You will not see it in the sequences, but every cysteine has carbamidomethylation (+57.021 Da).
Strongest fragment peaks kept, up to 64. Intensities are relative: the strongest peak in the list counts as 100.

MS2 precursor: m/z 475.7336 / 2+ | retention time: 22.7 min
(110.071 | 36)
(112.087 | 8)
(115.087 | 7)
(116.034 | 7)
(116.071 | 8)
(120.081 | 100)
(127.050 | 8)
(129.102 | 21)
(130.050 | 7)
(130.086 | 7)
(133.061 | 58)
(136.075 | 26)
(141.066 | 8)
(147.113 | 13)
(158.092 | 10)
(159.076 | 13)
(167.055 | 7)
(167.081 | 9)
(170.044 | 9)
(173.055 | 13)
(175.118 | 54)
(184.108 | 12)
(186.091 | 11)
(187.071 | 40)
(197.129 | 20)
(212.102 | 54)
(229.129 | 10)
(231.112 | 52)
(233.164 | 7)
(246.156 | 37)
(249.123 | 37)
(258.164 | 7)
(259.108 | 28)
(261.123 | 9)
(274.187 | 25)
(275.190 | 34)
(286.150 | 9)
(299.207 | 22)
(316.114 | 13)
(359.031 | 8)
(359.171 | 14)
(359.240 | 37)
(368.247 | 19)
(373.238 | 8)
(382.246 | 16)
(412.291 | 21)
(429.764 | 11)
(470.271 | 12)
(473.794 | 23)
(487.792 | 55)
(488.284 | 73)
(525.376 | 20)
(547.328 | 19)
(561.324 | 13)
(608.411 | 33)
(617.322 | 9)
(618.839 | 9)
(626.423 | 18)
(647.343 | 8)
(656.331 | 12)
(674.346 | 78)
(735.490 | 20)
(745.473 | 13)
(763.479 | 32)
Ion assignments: 175.118 (y1 +R), 246.156 (y2 +A), 359.240 (y3 +I), 488.284 (y4 +E), 617.322 (y5 +E), 674.346 (y6 +G), 158.092 (y1-NH3), 229.129 (y2-NH3), 470.271 (y4-H2O), 656.331 (y6-H2O), 259.108 (b2-H2O), 249.123 (a2), 316.114 (int(GEE)), 112.087 (imm(R-NH3)), 120.081 (imm(F))
Potential peptides:
* EFGEEIAR - 99%
Mass error: +2.2 ppm | Neutral mass: 949.453 Da | Residues the ladder does not order: E1-F2

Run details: The sample was digested using trypsin. The instrument was Q Exactive, and the fragmentation method was HCD.